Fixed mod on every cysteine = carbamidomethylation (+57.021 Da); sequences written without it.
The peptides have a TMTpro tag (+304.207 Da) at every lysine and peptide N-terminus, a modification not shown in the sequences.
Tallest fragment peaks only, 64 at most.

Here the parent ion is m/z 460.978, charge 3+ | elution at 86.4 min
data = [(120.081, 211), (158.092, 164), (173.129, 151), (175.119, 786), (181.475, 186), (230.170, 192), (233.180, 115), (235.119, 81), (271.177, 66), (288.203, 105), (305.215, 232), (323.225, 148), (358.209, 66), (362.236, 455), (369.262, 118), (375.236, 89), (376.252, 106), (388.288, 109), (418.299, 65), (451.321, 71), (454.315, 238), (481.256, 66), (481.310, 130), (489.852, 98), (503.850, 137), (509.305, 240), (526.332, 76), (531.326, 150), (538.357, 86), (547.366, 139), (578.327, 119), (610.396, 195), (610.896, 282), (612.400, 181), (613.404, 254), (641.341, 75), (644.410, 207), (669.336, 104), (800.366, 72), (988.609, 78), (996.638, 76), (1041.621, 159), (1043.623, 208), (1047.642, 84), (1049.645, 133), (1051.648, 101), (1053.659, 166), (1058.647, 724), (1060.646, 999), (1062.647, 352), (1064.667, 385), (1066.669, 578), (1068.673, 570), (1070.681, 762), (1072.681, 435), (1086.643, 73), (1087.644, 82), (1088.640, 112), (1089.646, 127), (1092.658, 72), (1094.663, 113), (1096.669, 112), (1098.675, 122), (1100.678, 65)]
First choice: KLGVSIR
Confidence in the match: almost certain, 99%
Theoretical neutral mass: 1379.9110 Da
Explained intensity: 20%
Backbone bonds with an ion: 6 of 6
Neutral mass: 1379.912 Da
Order not shown by the fragments: none
Fragment assignments: 175.119 y1, 454.315 b3 2+, 305.215 intact tag, 644.410 y6, 158.092 y1-NH3, 531.326 y5, 547.366 b5 2+, 503.850 b4 2+, 369.262 b1 2+, 288.203 y2, 375.236 y3, 538.357 b5-H2O 2+, 358.209 y3-NH3, 271.177 y2-NH3

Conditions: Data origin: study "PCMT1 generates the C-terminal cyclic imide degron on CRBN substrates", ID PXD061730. The study covers Homo sapiens and Mus musculus. Conditions of this sample: run type: fraction series; material: hippocampus; tmt channels: wild type and Crbn knockout mice (4 each); fraction: 14. enzyme=trypsin. The instrument in this experiment was Orbitrap Eclipse; ions were fragmented by HCD.